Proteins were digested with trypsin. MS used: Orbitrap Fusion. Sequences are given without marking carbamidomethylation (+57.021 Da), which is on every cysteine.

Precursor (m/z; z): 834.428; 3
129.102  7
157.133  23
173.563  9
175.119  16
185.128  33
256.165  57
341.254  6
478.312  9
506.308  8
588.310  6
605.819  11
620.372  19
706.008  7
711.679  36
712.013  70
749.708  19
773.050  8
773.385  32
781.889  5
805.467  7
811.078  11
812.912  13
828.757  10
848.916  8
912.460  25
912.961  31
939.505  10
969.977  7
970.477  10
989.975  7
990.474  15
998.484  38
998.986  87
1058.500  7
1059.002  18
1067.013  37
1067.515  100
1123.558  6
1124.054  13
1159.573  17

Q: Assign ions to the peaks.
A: 175.119 (y1); 939.505 (y7); 605.819 (y9(2+)); 912.460 (y14(2+)); 969.977 (y15(2+)); 998.484 (y16(2+)); 1067.013 (y17(2+)); 1123.558 (y18(2+)); 773.050 (y19(3+)); 185.128 (b2); 256.165 (b3); 506.308 (b5); 781.889 (b14(2+)); 912.961 (b16(2+)); 989.975 (y16-NH3(2+)); 1058.500 (y17-NH3(2+)); 157.133 (a2); 478.312 (a5); 828.757 (precursor-NH3(3+)); 970.477 (y15(2+) iso1); 990.474 (y16-NH3(2+) iso1); 998.986 (y16(2+) iso1); 1124.054 (y18(2+) iso1)

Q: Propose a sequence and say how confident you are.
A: ALAIHGDKNQQDRDYVLNQFR
Probability: 0.99